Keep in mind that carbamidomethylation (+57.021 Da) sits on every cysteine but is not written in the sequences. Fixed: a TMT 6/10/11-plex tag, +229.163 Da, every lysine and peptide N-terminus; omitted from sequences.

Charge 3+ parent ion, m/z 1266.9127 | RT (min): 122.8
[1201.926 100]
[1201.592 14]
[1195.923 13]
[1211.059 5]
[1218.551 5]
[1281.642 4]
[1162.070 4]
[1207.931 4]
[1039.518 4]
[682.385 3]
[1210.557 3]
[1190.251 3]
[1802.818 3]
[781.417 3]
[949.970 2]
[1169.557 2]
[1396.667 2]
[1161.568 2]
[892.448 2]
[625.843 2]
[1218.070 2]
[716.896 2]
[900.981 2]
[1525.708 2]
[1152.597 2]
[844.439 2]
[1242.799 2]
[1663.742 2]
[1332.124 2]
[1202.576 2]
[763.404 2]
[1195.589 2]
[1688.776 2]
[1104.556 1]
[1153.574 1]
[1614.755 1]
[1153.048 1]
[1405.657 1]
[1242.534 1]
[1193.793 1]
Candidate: ENYKQEIS(ph)EGS(ph)INYEDELFEEEEK
Chance of being right: 99%
Also possible: -
Formula: C151[13C]12H249N32[15N]3O64P2
Precursor error: +1.8 ppm
Backbone bonds with an ion: 12 of 23
Organism: Plasmodium falciparum
Observed mass: 3797.716 Da
Order taken from the database: E1-N2, Y3-E6, S8-I12, E21-K24
What each peak is: 625.843 is b6^2 | 682.385 is b7^2 | 716.896 is b8-98^2 | 763.404 is y4 | 781.417 is b9-98^2 | 892.448 is y5 | 949.970 is b12-98^2 | 1039.518 is y6 | 1152.597 is y7 | 1153.048 is b15-98^2 | 1210.557 is b16-98^2 | 1211.059 is b16-98^2 M+1 | 1281.642 is y8 | 1396.667 is y9 | 1525.708 is y10 | 1614.755 is y22-98^2 | 1663.742 is y22^2 | 1688.776 is y11 | 1802.818 is y12

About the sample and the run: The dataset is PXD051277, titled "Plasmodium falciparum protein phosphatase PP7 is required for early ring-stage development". The sample is from Plasmodium falciparum 3D7. Protease used: trypsin. Setup: Orbitrap Eclipse, CID.